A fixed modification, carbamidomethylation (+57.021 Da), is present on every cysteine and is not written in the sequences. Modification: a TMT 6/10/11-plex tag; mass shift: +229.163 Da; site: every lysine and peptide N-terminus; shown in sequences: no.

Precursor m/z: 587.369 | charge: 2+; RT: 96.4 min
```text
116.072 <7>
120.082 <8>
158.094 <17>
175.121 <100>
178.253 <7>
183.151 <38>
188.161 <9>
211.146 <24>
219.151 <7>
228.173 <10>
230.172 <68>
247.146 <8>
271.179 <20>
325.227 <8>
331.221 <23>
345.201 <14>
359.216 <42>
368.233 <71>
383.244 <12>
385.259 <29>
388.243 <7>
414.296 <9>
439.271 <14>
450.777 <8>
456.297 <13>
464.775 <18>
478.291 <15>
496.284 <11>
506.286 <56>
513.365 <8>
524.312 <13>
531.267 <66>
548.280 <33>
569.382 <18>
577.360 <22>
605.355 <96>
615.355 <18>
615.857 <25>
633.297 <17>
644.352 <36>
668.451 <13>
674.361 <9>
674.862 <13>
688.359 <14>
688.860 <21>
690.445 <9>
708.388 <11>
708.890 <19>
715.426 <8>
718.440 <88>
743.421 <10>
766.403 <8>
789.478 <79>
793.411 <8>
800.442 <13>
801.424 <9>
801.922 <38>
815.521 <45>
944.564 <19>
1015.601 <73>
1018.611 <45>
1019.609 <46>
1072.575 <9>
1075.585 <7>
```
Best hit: EFVLAPLR
How sure: 0.99
Modifications: only the fixed ones; Monoisotopic mass: 1172.7120 Da; Bond coverage: 6 of 7; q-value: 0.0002; Source protein: 2-amino-4-hydroxy-6-hydroxymethyldihydropteridine diphosphokinase (Dhaf_0153, B8FZD8); Protein positions: 121-128; Organism: Desulfitobacterium hafniense; Observed mass: 1172.723 Da
Annotated peaks:
```text
116.072 <7> <n/a>
120.082 <8> <Imm-F>
158.094 <17> <y1-NH3>
175.121 <100> <y1>
178.253 <7> <n/a>
183.151 <38> <internal PL-CO>
188.161 <9> <n/a>
211.146 <24> <internal PL>
219.151 <7> <internal FV-CO>
228.173 <10> <n/a>
230.172 <68> <tag ion>
247.146 <8> <internal FV>
271.179 <20> <y2-NH3>
325.227 <8> <n/a>
331.221 <23> <a1>
345.201 <14> <n/a>
359.216 <42> <b1>
368.233 <71> <y3-NH3>
383.244 <12> <n/a>
385.259 <29> <y3>
388.243 <7> <n/a>
414.296 <9> <n/a>
439.271 <14> <y4-NH3>
450.777 <8> <n/a>
456.297 <13> <y4>
464.775 <18> <n/a>
478.291 <15> <a2>
496.284 <11> <n/a>
506.286 <56> <b2>
513.365 <8> <n/a>
524.312 <13> <n/a>
531.267 <66> <n/a>
548.280 <33> <n/a>
569.382 <18> <y5>
577.360 <22> <a3>
605.355 <96> <b3>
615.355 <18> <n/a>
615.857 <25> <n/a>
633.297 <17> <n/a>
644.352 <36> <n/a>
668.451 <13> <y6>
674.361 <9> <n/a>
674.862 <13> <n/a>
688.359 <14> <n/a>
688.860 <21> <n/a>
690.445 <9> <a4>
708.388 <11> <n/a>
708.890 <19> <n/a>
715.426 <8> <n/a>
718.440 <88> <b4>
743.421 <10> <n/a>
766.403 <8> <n/a>
789.478 <79> <b5>
793.411 <8> <n/a>
800.442 <13> <n/a>
801.424 <9> <n/a>
801.922 <38> <n/a>
815.521 <45> <y7>
944.564 <19> <n/a>
1015.601 <73> <n/a>
1018.611 <45> <n/a>
1019.609 <46> <n/a>
1072.575 <9> <n/a>
1075.585 <7> <n/a>
```

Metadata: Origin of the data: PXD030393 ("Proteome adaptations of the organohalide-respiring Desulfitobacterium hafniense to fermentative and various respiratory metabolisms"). The biological source of the sample is Desulfitobacterium hafniense DCB-2. Recorded for this sample: strain: DCB-2; material: cells; extract: OFF-Gel peptide fraction; fraction: 07. Protein cleavage by trypsin. Fragmentation was carried out by HCD, with Orbitrap Fusion Lumos as the instrument.